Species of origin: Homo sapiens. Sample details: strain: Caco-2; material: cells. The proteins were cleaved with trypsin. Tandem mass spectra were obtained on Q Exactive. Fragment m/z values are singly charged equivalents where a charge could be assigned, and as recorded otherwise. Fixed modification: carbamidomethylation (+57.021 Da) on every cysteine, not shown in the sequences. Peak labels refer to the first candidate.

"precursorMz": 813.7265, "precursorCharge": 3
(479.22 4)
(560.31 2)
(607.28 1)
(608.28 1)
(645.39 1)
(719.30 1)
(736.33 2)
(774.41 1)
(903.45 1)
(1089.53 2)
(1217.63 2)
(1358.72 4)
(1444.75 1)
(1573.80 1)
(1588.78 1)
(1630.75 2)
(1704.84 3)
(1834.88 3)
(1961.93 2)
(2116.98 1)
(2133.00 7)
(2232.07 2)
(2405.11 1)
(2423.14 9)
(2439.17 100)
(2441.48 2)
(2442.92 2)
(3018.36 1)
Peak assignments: no assignments
Leading candidate: no reliable match
Neutral mass: 2438.158 Da